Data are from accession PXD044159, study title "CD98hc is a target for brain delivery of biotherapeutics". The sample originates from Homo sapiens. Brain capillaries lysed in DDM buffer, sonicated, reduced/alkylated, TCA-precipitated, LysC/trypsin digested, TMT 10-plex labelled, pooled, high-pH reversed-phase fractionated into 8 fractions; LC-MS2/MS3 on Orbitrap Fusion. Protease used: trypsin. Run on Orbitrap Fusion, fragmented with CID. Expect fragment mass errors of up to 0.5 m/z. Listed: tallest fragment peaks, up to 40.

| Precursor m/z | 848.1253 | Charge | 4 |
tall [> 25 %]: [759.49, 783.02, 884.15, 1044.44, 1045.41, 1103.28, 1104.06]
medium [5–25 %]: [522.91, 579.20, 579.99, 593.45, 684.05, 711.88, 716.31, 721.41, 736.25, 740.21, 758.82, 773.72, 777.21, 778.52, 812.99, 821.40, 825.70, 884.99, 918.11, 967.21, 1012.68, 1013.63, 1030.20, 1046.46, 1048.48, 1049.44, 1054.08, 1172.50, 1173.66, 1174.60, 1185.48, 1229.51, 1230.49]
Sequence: [+229.1629]-GSGVGEC[+57.0215]GDHPC[+57.0215]LPNPC[+57.0215]HGGAPC[+57.0215]QNLEAGR, 90%
Modifications: a TMT 6/10/11-plex tag on the N-terminus, carbamidomethylation on C7, carbamidomethylation on C12, carbamidomethylation on C17 and carbamidomethylation on C23
Formula: C133[13C]4H214N45[15N]O47S4
Monoisotopic mass: 3388.4757 Da
Error: -1.1 ppm
Matched intensity: 64%
Backbone bonds with an ion: 9 of 29
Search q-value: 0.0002
Organism: Homo sapiens
Matched peaks: 522.91 (y9^2), 593.45 (b10^2), 684.05 (y13^2), 716.31 (b6), 740.21 (b19^3), 778.52 (b13^2), 783.02 (b21^3), 884.15 (b15^2), 918.11 (y17^2), 1012.68 (b17^2), 1044.44 (y9), 1045.41 (y9 iso1), 1048.48 (b9), 1049.44 (b9 iso1), 1103.28 (y20^2), 1172.50 (y11), 1173.66 (b21^2), 1185.48 (b10), 1229.51 (y12), 1230.49 (y12 iso1)